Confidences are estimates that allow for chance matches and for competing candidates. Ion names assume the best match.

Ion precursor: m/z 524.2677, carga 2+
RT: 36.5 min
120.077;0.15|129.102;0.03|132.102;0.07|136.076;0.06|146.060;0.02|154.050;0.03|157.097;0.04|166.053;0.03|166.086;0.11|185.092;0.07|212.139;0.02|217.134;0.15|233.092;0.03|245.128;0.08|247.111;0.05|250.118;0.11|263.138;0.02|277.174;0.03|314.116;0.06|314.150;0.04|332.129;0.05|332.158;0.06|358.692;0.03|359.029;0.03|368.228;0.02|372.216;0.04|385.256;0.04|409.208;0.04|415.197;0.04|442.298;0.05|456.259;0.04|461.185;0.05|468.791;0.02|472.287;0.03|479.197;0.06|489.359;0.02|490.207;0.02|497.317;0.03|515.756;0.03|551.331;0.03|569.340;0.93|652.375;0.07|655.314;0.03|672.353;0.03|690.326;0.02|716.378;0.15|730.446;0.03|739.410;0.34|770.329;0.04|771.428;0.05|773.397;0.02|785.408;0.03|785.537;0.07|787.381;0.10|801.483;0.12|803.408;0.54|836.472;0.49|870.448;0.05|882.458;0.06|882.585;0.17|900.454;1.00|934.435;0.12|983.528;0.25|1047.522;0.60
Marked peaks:
132.102,y1 +L
385.256,y3 +PR
472.287,y4 +S
569.340,y5 +P
716.378,y6 +M[+15.9949]
358.692,y6++
803.408,y7 +S
900.454,y8 +P
245.128,b2 +FP
332.158,b3 +S
479.197,b4 +M[+15.9949]
368.228,y3-NH3
551.331,y5-H2O
652.375,y6-CH4SO
739.410,y7-CH4SO
882.458,y8-H2O
314.150,b3-H2O
415.197,b4-CH4SO
461.185,b4-H2O
217.134,a2
515.756,prec-NH3++
1047.522,prec
157.097,PS-CO internal
185.092,PS internal
314.116,PSM[+15.9949]-H2O internal
332.129,PSM[+15.9949] internal
Candidate peptides:
#1 FPSM[+15.9949]PSPRL - near certain, 99%
Formula: C47H74N12O13S; Explained intensity: 64%; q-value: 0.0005; Protein match: Max-interacting protein 1 (MXI1, P50539); Residues: 34-42; Taxon: Homo sapiens; Neutral mass: 1046.521 Da; Residues the ladder does not order: P7-R8

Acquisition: Sample origin: Homo sapiens. Sample conditions: strain: C1R.B*07:02; material: B-lymphoblastoid cells; genotype: transfected with HLA-B*07:02; treatment: uninfected; extract: HLA class I peptides immunopurified with W6/32 antibody; fraction: pool 2. The peptides were measured without protease digestion. What were the spectra measured on? Q Exactive.